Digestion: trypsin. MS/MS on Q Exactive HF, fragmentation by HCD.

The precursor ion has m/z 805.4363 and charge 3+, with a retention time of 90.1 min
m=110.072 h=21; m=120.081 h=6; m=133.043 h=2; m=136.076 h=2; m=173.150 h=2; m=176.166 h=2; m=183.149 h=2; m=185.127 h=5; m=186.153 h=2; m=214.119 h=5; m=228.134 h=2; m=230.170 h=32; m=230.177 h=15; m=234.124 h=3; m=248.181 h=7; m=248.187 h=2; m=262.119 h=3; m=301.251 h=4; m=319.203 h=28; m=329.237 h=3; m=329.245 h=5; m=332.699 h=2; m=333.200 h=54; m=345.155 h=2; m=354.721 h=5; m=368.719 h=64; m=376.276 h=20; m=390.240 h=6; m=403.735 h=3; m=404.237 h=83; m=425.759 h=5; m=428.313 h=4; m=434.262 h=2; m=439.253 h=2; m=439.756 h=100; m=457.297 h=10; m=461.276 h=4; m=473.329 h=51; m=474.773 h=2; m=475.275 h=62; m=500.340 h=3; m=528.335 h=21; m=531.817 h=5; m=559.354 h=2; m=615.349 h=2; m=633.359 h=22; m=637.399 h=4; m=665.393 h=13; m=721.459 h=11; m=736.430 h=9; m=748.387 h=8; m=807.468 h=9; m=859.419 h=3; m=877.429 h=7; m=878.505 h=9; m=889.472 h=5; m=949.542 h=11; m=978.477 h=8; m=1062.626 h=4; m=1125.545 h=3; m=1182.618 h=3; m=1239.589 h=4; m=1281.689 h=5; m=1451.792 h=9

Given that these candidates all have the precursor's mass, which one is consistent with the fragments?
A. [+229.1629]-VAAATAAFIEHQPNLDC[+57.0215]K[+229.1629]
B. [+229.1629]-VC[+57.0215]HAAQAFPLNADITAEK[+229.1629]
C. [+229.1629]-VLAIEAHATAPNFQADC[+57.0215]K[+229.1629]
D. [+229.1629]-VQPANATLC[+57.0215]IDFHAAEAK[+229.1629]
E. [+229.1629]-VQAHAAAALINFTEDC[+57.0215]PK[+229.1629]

E, i.e. [+229.1629]-VQAHAAAALINFTEDC[+57.0215]PK[+229.1629].

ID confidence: almost certain, 99%
Fragment matches: b7++ at 439.76, b6++ at 404.24, b5++ at 368.72, b8++ at 475.28, b4++ at 333.20, y2 at 473.33, cleaved tag at 230.17, y3 at 633.36, immonium H at 110.07, b3 at 528.34, y1 at 376.28, b4 at 665.39, b8 at 949.54, b2 at 457.30, b5 at 736.43, b6 at 807.47, b7 at 878.51, y4 at 748.39, y6 at 978.48, y5 at 877.43, immonium F at 120.08, b9++ at 531.82, int AL at 185.13, int AAA at 214.12, b9 at 1062.63, a4 at 637.40, y8 at 1239.59, int NF at 262.12, int NF-CO at 234.12, a3 at 500.34, y5-H2O at 859.42, y7 at 1125.55, b1 at 329.24, y3-H2O at 615.35, int IN at 228.13, immonium C(cam) at 133.04